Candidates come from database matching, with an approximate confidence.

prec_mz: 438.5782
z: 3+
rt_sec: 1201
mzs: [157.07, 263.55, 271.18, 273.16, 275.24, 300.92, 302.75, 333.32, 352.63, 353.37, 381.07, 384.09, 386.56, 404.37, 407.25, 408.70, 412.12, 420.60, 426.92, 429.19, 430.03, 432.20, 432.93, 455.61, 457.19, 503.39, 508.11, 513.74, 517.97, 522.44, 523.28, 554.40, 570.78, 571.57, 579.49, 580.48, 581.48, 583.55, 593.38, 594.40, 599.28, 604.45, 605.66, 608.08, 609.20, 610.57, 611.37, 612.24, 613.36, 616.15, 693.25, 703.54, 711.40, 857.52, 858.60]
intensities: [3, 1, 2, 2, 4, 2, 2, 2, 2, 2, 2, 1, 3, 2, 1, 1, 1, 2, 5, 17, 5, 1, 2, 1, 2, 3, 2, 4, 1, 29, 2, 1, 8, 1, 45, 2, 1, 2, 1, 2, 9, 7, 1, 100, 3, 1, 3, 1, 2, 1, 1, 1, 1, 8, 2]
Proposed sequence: VGNWPGVTVEKK
How sure: confident
Competing matches: none
PTMs: none | Chemical formula: C60H96N16O17 | Precursor error: -0.9 ppm | Share of listed intensity explained: 77% | Cleavages seen: 8 of 11 | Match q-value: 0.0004 | Order not fixed by the main ion series: P5-G6, V9-E10
Fragment matches: 157.07 is b2; 275.24 is y2; 302.75 is y5++; 429.19 is y8++ or a4; 503.39 is y4; 522.44 is y9++; 570.78 is y10-NH3++ or y10-H2O++; 579.49 is y10++; 599.28 is y11-NH3++ or y11-H2O++; 604.45 is y5; 608.08 is y11++; 611.37 is b6; 612.24 is b6 iso1; 857.52 is y8; 858.60 is y8 iso1

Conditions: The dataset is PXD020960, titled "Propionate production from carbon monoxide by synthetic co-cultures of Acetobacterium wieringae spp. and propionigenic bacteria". Species listed for the study: Acetobacterium wieringae and Anaerotignum neopropionicum DSM 3847. Sample conditions: strain: Acetobacterium wieringae strain JM + Anaerotignum neopropionicum DSM 3847; material: cell pellet; treatment: carbon monoxide with 20 mM acetate; medium: basal medium with 1 mM formate, 0.1 g/L yeast extract, 20 mM acetate, CO/N2/CO2 (50:30:20) headspace; time: day 4; extract: SDS lysate, in-gel trypsin digest; fraction: gel slice 2. Proteins were subjected to digestion with trypsin. Precursors were fragmented using CID; instrument: LTQ Orbitrap. Fragment tolerance: 0.5 m/z.